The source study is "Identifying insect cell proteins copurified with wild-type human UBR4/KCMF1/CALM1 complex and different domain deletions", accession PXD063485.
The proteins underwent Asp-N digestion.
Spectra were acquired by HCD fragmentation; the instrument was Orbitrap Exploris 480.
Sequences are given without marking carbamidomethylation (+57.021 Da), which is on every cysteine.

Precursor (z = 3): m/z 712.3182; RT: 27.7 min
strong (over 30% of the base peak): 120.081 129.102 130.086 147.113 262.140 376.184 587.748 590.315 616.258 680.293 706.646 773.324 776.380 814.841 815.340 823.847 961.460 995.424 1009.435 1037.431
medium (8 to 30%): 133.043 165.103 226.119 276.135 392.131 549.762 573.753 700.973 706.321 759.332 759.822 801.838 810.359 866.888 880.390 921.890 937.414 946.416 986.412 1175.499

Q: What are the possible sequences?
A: FQSRCPTCHGQGETINDK
Match probability: 99%

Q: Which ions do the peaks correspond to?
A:
120.081 → imm. F
129.102 → y(1)-H2O
130.086 → y(1)-NH3
133.043 → imm. C(cam)
147.113 → y(1)
262.140 → y(2)
276.135 → b(2)
376.184 → y(3)
549.762 → y(10)^2
587.748 → b(9)^2
590.315 → y(5)
616.258 → b(10)^2
680.293 → b(11)^2
706.321 → prec-H2O^3
706.646 → prec-NH3^3
759.332 → b(6)-NH3
773.324 → b(13)^2
776.380 → y(7)
814.841 → b(14)-H2O^2
815.340 → b(14)-NH3^2
823.847 → b(14)^2
880.390 → b(15)^2
921.890 → y(16)-NH3^2
937.414 → b(16)^2
961.460 → y(9)
986.412 → b(17)-NH3^2
1009.435 → a(8)
1037.431 → b(8)

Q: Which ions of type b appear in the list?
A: b2, b8, b9, b10, b11, b13, b14, b15 and b16.

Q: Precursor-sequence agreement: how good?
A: By calculation the m/z is 712.3180, which means an error of +0.4 ppm.